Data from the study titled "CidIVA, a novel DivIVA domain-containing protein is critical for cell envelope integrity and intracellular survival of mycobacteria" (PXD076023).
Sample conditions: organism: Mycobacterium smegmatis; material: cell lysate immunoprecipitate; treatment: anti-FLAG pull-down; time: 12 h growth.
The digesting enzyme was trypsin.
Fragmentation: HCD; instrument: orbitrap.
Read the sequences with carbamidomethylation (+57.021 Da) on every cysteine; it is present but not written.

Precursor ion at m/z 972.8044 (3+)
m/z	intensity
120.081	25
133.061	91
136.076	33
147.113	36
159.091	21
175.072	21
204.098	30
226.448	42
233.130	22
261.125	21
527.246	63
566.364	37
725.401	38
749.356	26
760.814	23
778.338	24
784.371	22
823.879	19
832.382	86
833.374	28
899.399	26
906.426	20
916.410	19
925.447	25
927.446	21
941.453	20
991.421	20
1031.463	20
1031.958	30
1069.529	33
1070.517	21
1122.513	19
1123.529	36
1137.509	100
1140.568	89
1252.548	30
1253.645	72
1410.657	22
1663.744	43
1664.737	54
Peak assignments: F immonium at 120.081, y1 at 147.113, W immonium at 159.091, b4²⁺ at 233.130, int. PGTGVD at 527.246, b6 at 725.401, y16-NH3²⁺ at 823.879, y16²⁺ at 832.382, y8 at 925.447, b9 at 1069.529, b10-NH3 at 1123.529, y10 at 1137.509, b10 at 1140.568, y11 at 1252.548, b11 at 1253.645, y16 at 1663.744, y16 13C at 1664.737
Rank 1: VLHDFITNEALPGTGVDPDSFWSGVDK - high
Chemical formula: C132H194N32O43 | Monoisotopic mass: 2915.3978 Da | Cleavages seen: 9 of 26 | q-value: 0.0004 | Neutral mass: 2915.391 Da